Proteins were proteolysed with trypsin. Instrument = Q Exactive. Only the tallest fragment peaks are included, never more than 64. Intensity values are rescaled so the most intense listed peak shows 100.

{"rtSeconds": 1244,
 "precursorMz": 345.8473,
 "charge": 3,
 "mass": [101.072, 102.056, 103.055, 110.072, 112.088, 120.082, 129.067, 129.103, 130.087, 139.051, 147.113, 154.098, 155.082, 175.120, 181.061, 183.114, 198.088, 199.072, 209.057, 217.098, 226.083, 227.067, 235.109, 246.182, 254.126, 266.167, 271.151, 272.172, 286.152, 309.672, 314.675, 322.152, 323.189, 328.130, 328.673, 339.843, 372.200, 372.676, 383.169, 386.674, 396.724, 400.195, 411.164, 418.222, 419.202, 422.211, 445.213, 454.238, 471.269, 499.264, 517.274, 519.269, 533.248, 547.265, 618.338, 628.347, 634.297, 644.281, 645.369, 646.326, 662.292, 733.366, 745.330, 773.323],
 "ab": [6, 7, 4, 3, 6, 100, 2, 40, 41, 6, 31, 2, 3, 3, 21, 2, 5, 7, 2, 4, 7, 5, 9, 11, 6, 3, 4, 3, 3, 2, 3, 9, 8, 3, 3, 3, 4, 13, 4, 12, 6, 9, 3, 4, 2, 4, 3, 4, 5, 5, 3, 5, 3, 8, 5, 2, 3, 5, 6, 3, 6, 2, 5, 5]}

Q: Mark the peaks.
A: 147.113 [y1+ +K]; 246.182 [y2+ +V]; 266.167 [y4++ +RE]; 645.369 [y5+ +N]; 323.189 [y5++]; 396.724 [y6++ +F]; 454.238 [y7++ +D]; 445.213 [b7++]; 129.103 [y1-H2O+]; 130.087 [y1-NH3+]; 628.347 [y5-NH3+]; 314.675 [y5-NH3++]; 226.083 [b2-H2O+]; 227.067 [b2-NH3+]; 644.281 [b5-NH3+]; 322.152 [b5-H2O++]; 773.323 [b6-NH3+]; 386.674 [b6-H2O++]; 101.072 [a1+]; 339.843 [parent-H2O+++]; 271.151 [internal NR]; 286.152 [internal RE]; 400.195 [internal NRE]; 418.222 [internal FNR]; 499.264 [internal NREV]; 533.248 [internal DFNR]; 547.265 [internal FNRE]; 102.056 [immonium E]; 112.088 [immonium R-NH3]; 120.082 [immonium F]

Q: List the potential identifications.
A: QDFNREVK
Confidence in the match: 0.99

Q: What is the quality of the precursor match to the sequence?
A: Against the calculated m/z of 345.8454, the error is +5.4 ppm.

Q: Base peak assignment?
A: It is immonium F at m/z 120.082: the immonium ion of phenylalanine.